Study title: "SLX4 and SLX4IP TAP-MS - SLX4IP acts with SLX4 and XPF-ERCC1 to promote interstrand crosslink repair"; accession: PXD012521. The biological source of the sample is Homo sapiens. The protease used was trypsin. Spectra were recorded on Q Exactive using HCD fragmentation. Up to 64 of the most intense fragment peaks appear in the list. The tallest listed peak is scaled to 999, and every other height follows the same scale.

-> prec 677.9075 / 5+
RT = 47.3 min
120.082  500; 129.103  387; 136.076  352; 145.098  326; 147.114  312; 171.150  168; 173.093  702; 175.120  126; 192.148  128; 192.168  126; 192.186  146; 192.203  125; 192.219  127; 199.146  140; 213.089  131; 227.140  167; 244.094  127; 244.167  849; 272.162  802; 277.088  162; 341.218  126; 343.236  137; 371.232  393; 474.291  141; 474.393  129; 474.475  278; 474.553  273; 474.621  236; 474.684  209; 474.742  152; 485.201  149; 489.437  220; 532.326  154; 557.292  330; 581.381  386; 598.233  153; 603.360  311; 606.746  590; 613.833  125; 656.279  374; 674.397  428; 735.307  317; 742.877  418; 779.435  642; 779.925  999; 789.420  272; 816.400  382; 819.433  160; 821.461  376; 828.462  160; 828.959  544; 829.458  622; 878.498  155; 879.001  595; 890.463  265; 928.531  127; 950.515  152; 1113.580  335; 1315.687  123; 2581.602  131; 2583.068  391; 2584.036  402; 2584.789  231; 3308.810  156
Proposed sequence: SKDHEEDQENVNEAEM(+15.99)EEIYEFAATQRK (0.90)
Mods: oxidation on M16; Molecular formula: C140H213N39O57S; Bonds covered: 13 of 27; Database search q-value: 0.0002; Protein match: Structure-specific endonuclease subunit SLX4 (SLX4, Q8IY92); Protein positions: 836-863; Protein's organism: Homo sapiens; Observed mass: 3384.501 Da; Stretches of unproven order: S1-Q8, E9-N10, N12-E15, T25-R27
Fragment assignments: y_1 147.114; y_4 532.326; y_5 603.360; y_6 674.397; y_7 821.461; y_8 950.515; y_9 1113.580; y_9^2 557.292; y_10^2 613.833; y_12^2 742.877; y_13^2 816.400; b_8^2 485.201; b_10^2 606.746; b_11^2 656.279; y_1-H2O 129.103; b_10-NH3^2 598.233; Imm-F 120.082; Imm-Y 136.076